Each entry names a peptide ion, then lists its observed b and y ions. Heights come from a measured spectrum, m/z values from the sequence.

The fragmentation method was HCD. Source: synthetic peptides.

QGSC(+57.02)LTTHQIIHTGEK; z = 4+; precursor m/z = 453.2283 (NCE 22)
147.1128 15 y1
273.1194 9 b3
276.1554 3 y2
286.1454 4 y5^2
354.8612 6 y9^3
388.5438 12 y10^3
422.2263 100 y11^3
434.2245 20 y4
459.9210 82 y12^3
513.2646 34 y13^3
531.7881 16 y9^2
542.2753 39 y14^3
555.2667 19 b15^3
561.2824 23 y15^3
571.2834 13 y5
582.3120 25 y10^2
632.8359 41 y11^2
689.3779 13 y12^2

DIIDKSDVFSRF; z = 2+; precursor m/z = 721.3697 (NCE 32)
166.0863 5 y1
229.1183 67 b2
322.1874 3 y2
342.2024 8 b3
409.2194 11 y3
457.2293 4 b4
493.2587 21 y8^2
550.7722 19 y9^2
556.2878 21 y4
585.3243 1 b5
607.3142 26 y10^2
638.8303 5 b11^2
655.3562 38 y5
663.8563 9 y11^2
672.3563 4 b6
770.3832 31 y6
787.3832 5 b7
857.4152 100 y7
886.4517 1 b8
985.5101 41 y8
1100.5371 74 y9
1213.6212 23 y10

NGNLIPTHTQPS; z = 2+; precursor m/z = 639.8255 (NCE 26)
106.0499 1 y1
172.0717 9 b2
203.1026 51 y2
286.1146 27 b3
331.1612 1 y3
384.1878 1 y7^2
399.1987 51 b4
497.2718 1 y9^2
512.2827 18 b5
538.7778 3 b10^2
569.2678 4 y5
670.3155 2 y6
767.3682 100 y7
847.4421 1 b8
880.4523 28 y8
948.4897 1 b9
993.5364 10 y9
1076.5483 22 b10
1107.5793 1 y10

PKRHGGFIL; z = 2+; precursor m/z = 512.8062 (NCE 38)
132.1019 11 y1
226.1550 3 b2
245.1860 9 y2
260.1612 1 b4^2
288.6719 2 b5^2
317.1826 16 b6^2
382.2561 10 b3
390.7168 100 b7^2
447.2589 25 b8^2
464.2798 1 y8^2
519.3150 5 b4
576.3365 5 b5
633.3580 22 b6
643.3562 3 y6
780.4264 72 b7
799.4573 10 y7
893.5104 5 b8
927.5523 10 y8

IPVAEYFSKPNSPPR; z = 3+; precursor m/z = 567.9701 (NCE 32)
175.1190 3 y1
211.1441 13 b2
272.1717 2 y2
310.2125 4 b3
334.1797 14 y6^2
369.2245 9 y3
381.2496 2 b4
398.2272 4 y7^2
441.7432 5 y8^2
456.2565 6 y4
510.2922 2 b5
515.2775 16 y9^2
570.2994 7 y5
596.8091 29 y10^2
661.3304 21 y11^2
667.3430 75 b12^2
667.3522 75 y6
673.3555 2 b6
696.8489 100 y12^2
746.3832 43 y13^2
794.9095 31 y14^2
820.4240 1 b7
882.4792 19 y8
1029.5476 11 y9
1192.6110 5 y10
1321.6536 2 y11
1392.6907 2 y12

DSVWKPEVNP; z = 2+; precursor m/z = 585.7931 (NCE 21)
116.0706 100 y1
203.0663 8 b2
230.1135 27 y2
302.1347 15 b3
484.7636 18 y8^2
488.2140 11 b4
528.2615 19 b9^2
555.2773 11 y5
683.3723 23 y6
842.4043 7 b7
869.4516 58 y7
941.4727 47 b8
968.5200 5 y8
1055.5156 97 b9

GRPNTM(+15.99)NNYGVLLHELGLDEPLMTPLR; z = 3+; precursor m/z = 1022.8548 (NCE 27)
175.1190 13 y1
214.1299 15 b2
385.2558 19 y3
486.3035 15 y4
561.2433 11 b10^2
610.7775 26 b11^2
667.3195 32 b12^2
723.8616 10 b13^2
792.3910 47 b14^2
810.9243 57 y14^2
827.4808 52 y7
856.9123 98 b15^2
867.4664 18 y15^2
913.4543 100 b16^2
924.0084 14 y16^2
941.9651 43 b17^2
956.5234 57 y8
973.5426 9 y17^2
998.5071 46 b18^2
1056.0205 48 b19^2
1071.5503 52 y9
1120.5419 32 b20^2
1184.6344 28 y10
1220.5477 15 b11
1225.6102 11 b22^2
1241.6559 85 y11
1291.1305 15 b23^2
1333.6317 29 b12
1341.6543 14 b24^2
1354.7399 55 y12
1446.7158 29 b13
1446.7228 29 b26^2
1483.7825 34 y13
1620.8414 15 y14

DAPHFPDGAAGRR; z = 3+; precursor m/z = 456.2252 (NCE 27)
175.1190 8 y1
187.0713 9 b2
230.1430 2 y4^2
265.6615 1 y5^2
284.1241 3 b3
294.1722 60 y6^2
351.6857 7 y7^2
388.2415 1 y3
400.2121 56 y8^2
421.1830 8 b4
454.6985 1 b9^2
459.2786 2 y4
473.7463 100 y9^2
542.2758 57 y10^2
568.2514 7 b5
587.3372 6 y6
590.8021 64 y11^2
596.7783 1 b12^2
626.3207 1 y12^2
665.3042 1 b6
702.3641 1 y7
780.3311 5 b7
799.4169 4 y8
837.3526 1 b8
908.3897 1 b9
946.4854 1 y9

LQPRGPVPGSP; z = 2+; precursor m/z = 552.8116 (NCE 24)
116.0706 25 y1
242.1499 41 b2
357.1768 69 y4
432.2403 14 y9^2
495.2800 22 b10^2
553.2980 79 y6
748.4464 100 b7
863.4734 79 y9
989.5527 42 b10